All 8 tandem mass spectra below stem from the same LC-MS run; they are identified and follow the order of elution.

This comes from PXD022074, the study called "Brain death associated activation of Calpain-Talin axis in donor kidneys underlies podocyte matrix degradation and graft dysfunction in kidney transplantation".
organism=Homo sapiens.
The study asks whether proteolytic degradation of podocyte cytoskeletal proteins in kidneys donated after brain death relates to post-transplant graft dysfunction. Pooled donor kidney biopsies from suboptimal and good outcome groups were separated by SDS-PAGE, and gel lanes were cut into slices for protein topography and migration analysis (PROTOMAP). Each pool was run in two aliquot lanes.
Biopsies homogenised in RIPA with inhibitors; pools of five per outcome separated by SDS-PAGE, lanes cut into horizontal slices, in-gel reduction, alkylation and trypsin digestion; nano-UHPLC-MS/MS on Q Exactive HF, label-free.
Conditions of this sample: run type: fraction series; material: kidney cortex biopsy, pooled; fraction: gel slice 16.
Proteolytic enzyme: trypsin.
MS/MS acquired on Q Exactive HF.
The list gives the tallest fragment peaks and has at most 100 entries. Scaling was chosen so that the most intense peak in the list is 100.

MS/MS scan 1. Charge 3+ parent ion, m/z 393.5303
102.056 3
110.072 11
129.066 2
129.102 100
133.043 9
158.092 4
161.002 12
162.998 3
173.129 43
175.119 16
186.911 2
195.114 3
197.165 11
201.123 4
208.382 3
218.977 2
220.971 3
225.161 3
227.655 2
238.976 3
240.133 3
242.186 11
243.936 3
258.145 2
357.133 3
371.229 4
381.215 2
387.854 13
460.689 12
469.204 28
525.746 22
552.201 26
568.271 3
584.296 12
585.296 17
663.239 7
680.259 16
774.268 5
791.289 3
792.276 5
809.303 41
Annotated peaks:
- immonium E, 102.056
- immonium C(cam), 133.043
- y1-NH3, 158.092
- y1, 175.119
- b2-NH3, 225.161
- internal-KE-H2O, 240.133
- b2, 242.186
- internal-KE, 258.145
- internal-LKE, 371.229
- precursor-NH3^3+, 387.854
- y7-NH3^2+, 460.689
- y7^2+, 469.204
- y8^2+, 525.746
- y4, 552.201
- y5-NH3, 663.239
- y5, 680.259
- y6-H2O, 791.289
- y6-NH3, 792.276
- y6, 809.303
ID: KLKEQC(cam)GC(cam)R - firm
Molecular formula: C46H83N17O15S2 | Precursor error: -0.4 ppm | Matched intensity: 48% | Measured neutral mass: 1177.569 Da

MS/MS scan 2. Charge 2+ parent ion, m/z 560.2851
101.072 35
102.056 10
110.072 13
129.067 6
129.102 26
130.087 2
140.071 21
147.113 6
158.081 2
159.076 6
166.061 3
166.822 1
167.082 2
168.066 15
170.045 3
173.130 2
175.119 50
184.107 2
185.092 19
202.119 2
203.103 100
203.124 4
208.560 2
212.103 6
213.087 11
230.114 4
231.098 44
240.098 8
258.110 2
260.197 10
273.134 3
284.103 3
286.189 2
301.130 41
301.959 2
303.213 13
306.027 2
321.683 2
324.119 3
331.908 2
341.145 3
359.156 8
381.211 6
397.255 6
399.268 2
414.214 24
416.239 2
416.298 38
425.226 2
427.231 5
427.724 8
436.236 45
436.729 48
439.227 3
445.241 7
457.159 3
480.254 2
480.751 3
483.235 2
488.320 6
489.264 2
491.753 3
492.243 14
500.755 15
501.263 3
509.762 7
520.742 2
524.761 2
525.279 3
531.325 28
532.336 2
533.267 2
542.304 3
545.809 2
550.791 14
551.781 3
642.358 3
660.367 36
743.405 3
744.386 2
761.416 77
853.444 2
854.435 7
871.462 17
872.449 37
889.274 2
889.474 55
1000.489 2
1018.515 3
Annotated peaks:
- immonium Q, 101.072
- immonium E, 102.056
- y1, 175.119
- internal-QT-CO, 202.119
- a2, 203.103
- internal-QT-H2O, 212.103
- b2-H2O, 213.087
- internal-QT, 230.114
- b2, 231.098
- internal-EQ-H2O, 240.098
- internal-EQ, 258.110
- y2-NH3, 286.189
- y2, 303.213
- y5-H2O^2+, 321.683
- b3-H2O, 341.145
- b3, 359.156
- y6^2+, 381.211
- y3-NH3, 399.268
- y3, 416.298
- y7-H2O^2+, 436.236
- y7-NH3^2+, 436.729
- y7^2+, 445.241
- y8-H2O^2+, 500.755
- y8^2+, 509.762
- y4, 531.325
- y5-H2O, 642.358
- y5, 660.367
- y6-H2O, 743.405
- y6-NH3, 744.386
- y6, 761.416
- y7-H2O, 871.462
- y7-NH3, 872.449
- y7, 889.474
- y8, 1018.515
ID: TEQTEDLKR - firm
Molecular formula: C45H78N14O19 | Precursor error: -1.0 ppm | Matched intensity: 69% | Measured neutral mass: 1118.556 Da

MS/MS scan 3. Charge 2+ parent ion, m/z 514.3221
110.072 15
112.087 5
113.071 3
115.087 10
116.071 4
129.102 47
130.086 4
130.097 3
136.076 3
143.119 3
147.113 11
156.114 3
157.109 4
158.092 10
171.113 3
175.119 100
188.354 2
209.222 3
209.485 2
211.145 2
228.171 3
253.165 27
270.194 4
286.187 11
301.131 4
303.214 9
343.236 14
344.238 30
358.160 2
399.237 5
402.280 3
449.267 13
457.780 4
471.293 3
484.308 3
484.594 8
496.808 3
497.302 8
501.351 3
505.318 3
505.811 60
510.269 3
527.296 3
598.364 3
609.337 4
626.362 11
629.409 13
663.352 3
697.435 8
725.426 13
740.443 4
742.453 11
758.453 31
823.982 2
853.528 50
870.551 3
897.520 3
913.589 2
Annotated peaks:
- immonium R-NH3, 112.087
- y1-H2O, 157.109
- y1-NH3, 158.092
- y1, 175.119
- internal-VK, 228.171
- b2-NH3, 253.165
- b2, 270.194
- y2-NH3, 286.187
- y2, 303.214
- b3, 399.237
- y3, 402.280
- y7-NH3^2+, 449.267
- y7^2+, 457.780
- y4, 501.351
- precursor-H2O^2+, 505.318
- precursor-NH3^2+, 505.811
- b4-NH3, 510.269
- b4, 527.296
- a5, 598.364
- b5-NH3, 609.337
- b5, 626.362
- y5, 629.409
- a6, 697.435
- b6, 725.426
- y6-H2O, 740.443
- y6, 758.453
- b7, 853.528
- y7-NH3, 897.520
ID: LREQVVKR - firm
Molecular formula: C44H82N16O12 | Precursor error: -0.2 ppm | Matched intensity: 66% | Measured neutral mass: 1026.630 Da

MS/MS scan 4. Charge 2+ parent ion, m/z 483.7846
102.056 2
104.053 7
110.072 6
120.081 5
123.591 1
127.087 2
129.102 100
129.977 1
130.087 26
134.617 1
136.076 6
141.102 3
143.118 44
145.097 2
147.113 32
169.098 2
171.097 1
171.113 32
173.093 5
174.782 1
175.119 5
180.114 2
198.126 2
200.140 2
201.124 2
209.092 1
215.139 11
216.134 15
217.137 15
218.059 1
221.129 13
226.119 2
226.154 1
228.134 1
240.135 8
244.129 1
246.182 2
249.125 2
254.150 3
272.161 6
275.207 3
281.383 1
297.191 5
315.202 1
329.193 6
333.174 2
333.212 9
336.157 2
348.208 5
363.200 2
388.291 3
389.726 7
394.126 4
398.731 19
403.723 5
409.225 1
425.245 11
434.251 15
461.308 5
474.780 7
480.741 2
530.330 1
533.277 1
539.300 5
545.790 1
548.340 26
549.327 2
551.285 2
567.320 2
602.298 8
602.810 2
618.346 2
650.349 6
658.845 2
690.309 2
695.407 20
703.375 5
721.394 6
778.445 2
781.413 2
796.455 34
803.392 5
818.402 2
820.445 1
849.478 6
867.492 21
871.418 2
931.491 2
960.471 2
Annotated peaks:
- immonium F, 120.081
- y1-H2O, 129.102
- y1-NH3, 130.087
- a2, 143.118
- internal-AT-CO, 145.097
- y1, 147.113
- b2, 171.113
- internal-AT, 173.093
- internal-SK-H2O, 198.126
- internal-SK, 216.134
- internal-TF-CO, 221.129
- y2, 246.182
- internal-TF, 249.125
- b3-H2O, 254.150
- b3, 272.161
- y3-H2O, 315.202
- y3, 333.212
- internal-TFS, 336.157
- y6^2+, 348.208
- internal-FSK, 363.200
- y7-H2O^2+, 389.726
- y7^2+, 398.731
- y8-H2O^2+, 425.245
- y8^2+, 434.251
- y4, 461.308
- precursor-H2O^2+, 474.780
- y5-H2O, 530.330
- y5, 548.340
- y6, 695.407
- b7-H2O, 703.375
- b7, 721.394
- y7-H2O, 778.445
- y7, 796.455
- y8-H2O, 849.478
- y8, 867.492
ID: VATFSKSVK - firm
Molecular formula: C44H75N11O13 | Precursor error: +0.1 ppm | Matched intensity: 74% | Measured neutral mass: 965.555 Da

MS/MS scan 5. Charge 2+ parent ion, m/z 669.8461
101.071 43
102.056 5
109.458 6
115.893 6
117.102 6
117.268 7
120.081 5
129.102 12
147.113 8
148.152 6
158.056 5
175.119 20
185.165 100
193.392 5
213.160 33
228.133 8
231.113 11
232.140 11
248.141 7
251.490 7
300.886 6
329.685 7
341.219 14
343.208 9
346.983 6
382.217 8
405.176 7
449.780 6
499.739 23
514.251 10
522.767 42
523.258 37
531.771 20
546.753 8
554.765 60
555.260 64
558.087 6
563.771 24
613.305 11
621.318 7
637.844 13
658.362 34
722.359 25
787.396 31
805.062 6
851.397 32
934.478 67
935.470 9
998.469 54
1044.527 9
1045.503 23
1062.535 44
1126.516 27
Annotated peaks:
- immonium Q, 101.071
- immonium E, 102.056
- immonium F, 120.081
- y1, 175.119
- a2, 185.165
- b2, 213.160
- internal-VQ, 228.133
- y2, 232.140
- b3, 341.219
- y3-NH3, 343.208
- internal-QFE, 405.176
- y8^2+, 499.739
- y9-CH4SO^2+, 531.771
- y9-H2O^2+, 554.765
- y9-NH3^2+, 555.260
- y9^2+, 563.771
- y10^2+, 613.305
- y5, 621.318
- precursor-CH4SO^2+, 637.844
- y6-CH4SO, 658.362
- y6, 722.359
- y7, 851.397
- y8-CH4SO, 934.478
- y8, 998.469
- y9-CH4SO, 1062.535
- y9, 1126.516
ID: LVQFETNM(ox)KGR - firm
Molecular formula: C57H95N17O18S | Precursor error: +1.1 ppm | Matched intensity: 72% | Measured neutral mass: 1337.678 Da

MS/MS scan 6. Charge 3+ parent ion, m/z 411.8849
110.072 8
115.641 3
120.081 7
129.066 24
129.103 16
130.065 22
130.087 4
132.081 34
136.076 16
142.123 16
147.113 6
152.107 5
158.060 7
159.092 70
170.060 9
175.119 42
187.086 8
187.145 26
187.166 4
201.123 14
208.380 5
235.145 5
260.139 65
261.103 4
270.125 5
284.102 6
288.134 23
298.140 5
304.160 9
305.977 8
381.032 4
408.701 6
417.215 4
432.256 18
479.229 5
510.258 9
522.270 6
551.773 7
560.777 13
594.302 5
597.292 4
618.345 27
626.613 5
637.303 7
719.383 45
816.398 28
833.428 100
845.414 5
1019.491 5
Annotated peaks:
- immonium W, 159.092
- y1, 175.119
- a2, 187.145
- internal-TW-CO, 260.139
- internal-TW-H2O, 270.125
- internal-TW, 288.134
- y2, 304.160
- y6-NH3^2+, 408.701
- y6^2+, 417.215
- y3, 432.256
- y7^2+, 510.258
- y8-H2O^2+, 551.773
- y8^2+, 560.777
- y4, 618.345
- y5, 719.383
- y6-NH3, 816.398
- y6, 833.428
- y7, 1019.491
ID: ITWNTWKER - firm
Molecular formula: C57H84N16O15 | Precursor error: +2.2 ppm | Matched intensity: 64% | Measured neutral mass: 1232.633 Da

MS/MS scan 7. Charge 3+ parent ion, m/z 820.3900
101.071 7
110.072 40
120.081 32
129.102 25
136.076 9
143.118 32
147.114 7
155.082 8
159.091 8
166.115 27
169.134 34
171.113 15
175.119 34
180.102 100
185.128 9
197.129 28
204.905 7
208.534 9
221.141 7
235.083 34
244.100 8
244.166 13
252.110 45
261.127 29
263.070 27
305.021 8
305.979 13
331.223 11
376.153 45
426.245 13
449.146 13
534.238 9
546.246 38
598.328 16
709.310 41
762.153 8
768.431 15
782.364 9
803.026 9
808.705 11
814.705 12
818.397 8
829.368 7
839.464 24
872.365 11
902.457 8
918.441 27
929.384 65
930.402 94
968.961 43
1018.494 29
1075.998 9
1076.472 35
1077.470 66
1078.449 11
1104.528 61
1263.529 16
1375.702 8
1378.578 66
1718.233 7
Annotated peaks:
- immonium H, 110.072
- immonium F, 120.081
- y2^2+, 166.115
- y1, 175.119
- b2-NH3, 235.083
- b2, 252.110
- y2, 331.223
- precursor-NH3^3+, 814.705
- y13^2+, 818.397
- y15^2+, 918.441
- y16^2+, 968.961
- y17^2+, 1018.494
- y18^2+, 1075.998
- y19^2+, 1104.528
ID: NHGDVTAEVMC(cam)PILEFEADRR - good
Molecular formula: C103H163N31O35S2 | Precursor error: +4.6 ppm | Matched intensity: 28% | Measured neutral mass: 2458.148 Da

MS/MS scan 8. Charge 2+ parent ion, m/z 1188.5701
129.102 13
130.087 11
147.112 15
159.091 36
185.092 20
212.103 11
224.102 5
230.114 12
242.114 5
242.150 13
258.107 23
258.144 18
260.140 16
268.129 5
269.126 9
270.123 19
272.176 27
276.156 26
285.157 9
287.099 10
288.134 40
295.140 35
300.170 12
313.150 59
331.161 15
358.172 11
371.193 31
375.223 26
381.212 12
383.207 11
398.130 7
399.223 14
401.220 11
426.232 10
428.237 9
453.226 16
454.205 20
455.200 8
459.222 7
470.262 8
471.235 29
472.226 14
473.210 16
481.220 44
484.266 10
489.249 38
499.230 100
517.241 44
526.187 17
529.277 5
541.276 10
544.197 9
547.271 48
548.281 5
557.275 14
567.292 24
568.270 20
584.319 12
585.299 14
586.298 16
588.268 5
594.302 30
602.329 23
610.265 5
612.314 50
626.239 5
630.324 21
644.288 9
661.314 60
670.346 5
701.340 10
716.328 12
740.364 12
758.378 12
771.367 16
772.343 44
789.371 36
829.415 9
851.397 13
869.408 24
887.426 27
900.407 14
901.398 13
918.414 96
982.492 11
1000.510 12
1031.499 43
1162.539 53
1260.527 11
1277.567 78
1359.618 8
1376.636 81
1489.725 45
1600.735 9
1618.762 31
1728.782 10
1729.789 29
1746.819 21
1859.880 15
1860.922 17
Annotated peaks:
- y1-H2O, 129.102
- y1-NH3, 130.087
- y1, 147.112
- immonium W, 159.091
- b3-H2O, 212.103
- b3, 230.114
- internal-IQ, 242.150
- internal-QE, 258.107
- y2-H2O, 258.144
- internal-TW-CO, 260.140
- internal-TW-H2O, 270.123
- internal-WI-CO, 272.176
- y2, 276.156
- internal-NGD, 287.099
- internal-TW, 288.134
- internal-WI, 300.170
- b4-H2O, 313.150
- b4, 331.161
- internal-IQE, 371.193
- y3, 375.223
- internal-TWI-H2O, 383.207
- internal-TWI, 401.220
- internal-QEIV, 470.262
- b5-H2O, 499.230
- b5, 517.241
- internal-TWIQ, 529.277
- y5, 547.271
- internal-WIQE, 557.275
- a6, 602.329
- b6-H2O, 612.314
- b6, 630.324
- y6-NH3, 644.288
- y6, 661.314
- b7-H2O, 740.364
- b7, 758.378
- y7-H2O, 771.367
- y7-NH3, 772.343
- y7, 789.371
- b8-H2O, 869.408
- b8, 887.426
- y8-H2O, 900.407
- y8, 918.414
- b9-H2O, 982.492
- b9, 1000.510
- y9, 1031.499
- y10, 1162.539
- y11, 1277.567
- y12-NH3, 1359.618
- y12, 1376.636
- y13, 1489.725
- y14, 1618.762
- y15-NH3, 1729.789
- y15, 1746.819
ID: AGTTWIQEIVDMIEQNGDVEK - firm
Molecular formula: C102H162N26O37S | Precursor error: -2.5 ppm | Matched intensity: 70% | Measured neutral mass: 2375.126 Da